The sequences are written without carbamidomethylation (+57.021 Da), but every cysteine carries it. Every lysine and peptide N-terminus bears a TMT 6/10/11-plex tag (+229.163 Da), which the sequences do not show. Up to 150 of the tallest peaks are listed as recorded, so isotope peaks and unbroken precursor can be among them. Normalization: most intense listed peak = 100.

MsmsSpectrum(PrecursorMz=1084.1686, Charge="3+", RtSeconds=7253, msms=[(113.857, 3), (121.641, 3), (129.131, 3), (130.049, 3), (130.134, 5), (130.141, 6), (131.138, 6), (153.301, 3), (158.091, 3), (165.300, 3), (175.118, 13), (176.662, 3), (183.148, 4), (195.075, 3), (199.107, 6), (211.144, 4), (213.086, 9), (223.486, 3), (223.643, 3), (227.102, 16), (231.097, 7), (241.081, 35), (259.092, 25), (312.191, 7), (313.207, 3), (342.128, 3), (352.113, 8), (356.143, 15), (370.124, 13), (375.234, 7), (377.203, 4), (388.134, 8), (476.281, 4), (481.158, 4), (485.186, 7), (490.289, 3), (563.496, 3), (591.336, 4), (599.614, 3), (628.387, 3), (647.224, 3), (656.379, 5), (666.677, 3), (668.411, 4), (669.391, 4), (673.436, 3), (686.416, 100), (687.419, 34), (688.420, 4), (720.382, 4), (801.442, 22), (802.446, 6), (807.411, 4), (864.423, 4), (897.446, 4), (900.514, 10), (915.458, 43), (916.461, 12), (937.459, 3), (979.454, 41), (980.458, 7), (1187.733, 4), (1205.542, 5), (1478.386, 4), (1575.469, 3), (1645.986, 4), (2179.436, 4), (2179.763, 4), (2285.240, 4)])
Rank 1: M(ox)LTESGDPEEEEEEEEELVDPLTTVR 0.99
Modified residues: oxidation on M1
Chemical formula: C132[13C]4H217N30[15N]O58S
Error: +0.9 ppm
Backbone bonds with an ion: 14 of 25
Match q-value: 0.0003
Measured neutral mass: 3249.484 Da
Identified fragments: 686.416 -> y6, 915.458 -> b7-CH4SO, 979.454 -> b7, 241.081 -> internal EE-H2O, 687.419 -> y6 13C, 259.092 -> internal EE, 801.442 -> y7, 227.102 -> internal PE, 356.143 -> internal PEE, 175.118 -> y1, 370.124 -> internal EEE-H2O, 916.461 -> b7-CH4SO 13C, 900.514 -> y8, 213.086 -> internal DP, 388.134 -> internal EEE, 231.097 -> internal TE, 375.234 -> y3, 980.458 -> b7 13C, 485.186 -> internal PEEE, 312.191 -> internal PLT, 199.107 -> internal PE-CO, 131.138 -> reporter ion, 802.446 -> y7 13C, 130.141 -> reporter ion, 656.379 -> b4-CH4SO, 1205.542 -> b9, 130.134 -> reporter ion, 183.148 -> internal PL-CO, 668.411 -> y6-H2O, 669.391 -> y6-NH3, 807.411 -> b5, 720.382 -> b4, 688.420 -> y6 13C2, 864.423 -> b6, 476.281 -> y4, 377.203 -> b1, 211.144 -> internal PL, 591.336 -> b3, 490.289 -> b2, 129.131 -> reporter ion, 158.091 -> y1-NH3, 342.128 -> internal DPE

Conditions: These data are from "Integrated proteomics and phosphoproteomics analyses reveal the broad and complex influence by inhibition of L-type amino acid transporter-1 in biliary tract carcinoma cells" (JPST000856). Sample organism: Homo sapiens. For digestion, trypsin was used. The mass spectrometer was Q Exactive.